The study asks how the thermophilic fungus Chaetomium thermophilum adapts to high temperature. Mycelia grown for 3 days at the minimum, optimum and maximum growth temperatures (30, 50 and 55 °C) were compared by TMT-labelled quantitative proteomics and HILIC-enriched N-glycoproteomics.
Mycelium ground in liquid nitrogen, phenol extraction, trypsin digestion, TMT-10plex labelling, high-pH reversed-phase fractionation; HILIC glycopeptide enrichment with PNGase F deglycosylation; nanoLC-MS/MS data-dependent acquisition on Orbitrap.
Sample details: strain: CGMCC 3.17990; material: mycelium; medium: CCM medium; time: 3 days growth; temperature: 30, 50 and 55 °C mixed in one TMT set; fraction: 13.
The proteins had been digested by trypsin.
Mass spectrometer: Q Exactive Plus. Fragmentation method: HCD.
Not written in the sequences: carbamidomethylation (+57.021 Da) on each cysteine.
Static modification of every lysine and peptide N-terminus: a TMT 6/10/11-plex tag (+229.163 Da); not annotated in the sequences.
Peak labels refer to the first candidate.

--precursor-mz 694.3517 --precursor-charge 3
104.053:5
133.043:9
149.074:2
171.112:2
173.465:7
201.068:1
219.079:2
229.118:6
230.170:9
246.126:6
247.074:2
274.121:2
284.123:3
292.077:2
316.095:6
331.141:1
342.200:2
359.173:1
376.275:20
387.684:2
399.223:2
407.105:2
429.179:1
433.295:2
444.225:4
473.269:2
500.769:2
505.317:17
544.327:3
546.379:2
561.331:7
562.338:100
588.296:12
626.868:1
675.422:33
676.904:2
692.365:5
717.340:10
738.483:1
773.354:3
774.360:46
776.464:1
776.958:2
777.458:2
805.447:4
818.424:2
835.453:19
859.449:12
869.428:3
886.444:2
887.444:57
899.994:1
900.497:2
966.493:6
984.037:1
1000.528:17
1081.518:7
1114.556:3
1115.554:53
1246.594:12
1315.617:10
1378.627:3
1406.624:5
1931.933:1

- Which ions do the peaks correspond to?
  y1 376.275 | y2 505.317 | y3 562.338 | y4 675.422 | y5 835.453 | y6 966.493 | y7 1081.518 | b2 473.269 | b3 588.296 | b4 717.340 | b5 774.360 | b6 887.444 | b7 1000.528 | b8 1115.554 | b9 1246.594 | b10 1406.624 | y3-H2O 544.327 | y5-NH3 818.424 | b6-H2O 869.428 | a6 859.449 | a10 1378.627 | GL internal 171.112 | DM-CO internal 219.079 | LD internal 229.118 | CI-CO internal 246.126 | DM internal 247.074 | CI internal 274.121 | MC internal 292.077 | CIG internal 331.141 | LLD internal 342.200 | GLLD internal 399.223 | DMC internal 407.105 | Imm-M 104.053 | Imm-C(cam) 133.043 | cleaved tag 230.170

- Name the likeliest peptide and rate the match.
  GWDEGLLDMCIGEK
Probability correct: 0.99

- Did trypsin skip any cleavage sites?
  No.

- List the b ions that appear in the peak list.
  b2, b3, b4, b5, b6, b7, b8, b9 and b10.

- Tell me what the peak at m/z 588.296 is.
  m/z 588.296 is due to b3, that is, the first 3 residues (GWD), charge 1+.